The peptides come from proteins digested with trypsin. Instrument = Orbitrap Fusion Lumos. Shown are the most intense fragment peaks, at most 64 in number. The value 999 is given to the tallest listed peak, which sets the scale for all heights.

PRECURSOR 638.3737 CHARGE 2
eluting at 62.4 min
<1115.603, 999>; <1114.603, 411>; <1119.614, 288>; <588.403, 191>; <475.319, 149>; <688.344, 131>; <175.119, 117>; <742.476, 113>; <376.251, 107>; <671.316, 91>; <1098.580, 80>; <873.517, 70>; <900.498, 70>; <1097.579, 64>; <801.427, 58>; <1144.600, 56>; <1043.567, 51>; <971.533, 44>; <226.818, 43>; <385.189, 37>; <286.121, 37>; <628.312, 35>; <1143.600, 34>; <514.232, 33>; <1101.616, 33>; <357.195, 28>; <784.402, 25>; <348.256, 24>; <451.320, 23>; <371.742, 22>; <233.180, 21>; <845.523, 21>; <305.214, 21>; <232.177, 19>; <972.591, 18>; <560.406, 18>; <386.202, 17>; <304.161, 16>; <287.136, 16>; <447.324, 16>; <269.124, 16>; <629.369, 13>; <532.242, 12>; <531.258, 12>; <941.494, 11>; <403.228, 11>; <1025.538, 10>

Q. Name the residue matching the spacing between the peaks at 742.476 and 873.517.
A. A difference of 131.041 is observed; it matches methionine (M), residue mass 131.040.

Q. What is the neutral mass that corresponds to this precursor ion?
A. Applying (m/z − 1.00728) × 2 yields 1274.733 Da.

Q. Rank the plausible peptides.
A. (+304.21)-AVLPGMVER [0.99]

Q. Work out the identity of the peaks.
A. b3 at 588.403, b2 at 475.319, y6 at 688.344, y1 at 175.119, b5 at 742.476, b1 at 376.251, y6-NH3 at 671.316, b6 at 873.517, y8 at 900.498, y7 at 801.427, int PGMV at 385.189, int PGM at 286.121, int PGMVE at 514.232, y7-NH3 at 784.402, a1 at 348.256, a6 at 845.523, whole tag at 305.214, b7 at 972.591, a3 at 560.406, y3-NH3 at 386.202, y2 at 304.161, y2-NH3 at 287.136, a2 at 447.324, parent-H2O²⁺ at 629.369, y3 at 403.228

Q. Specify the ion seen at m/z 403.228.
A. m/z 403.228 is due to y3, that is, the last 3 residues (VER), charge 1+.

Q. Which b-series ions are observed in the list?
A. b1, b2, b3, b5, b6 and b7.

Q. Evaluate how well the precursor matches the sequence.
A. Against the calculated m/z of 638.3743, the error is -1.0 ppm.

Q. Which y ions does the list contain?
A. y1, y2, y3, y6, y7 and y8.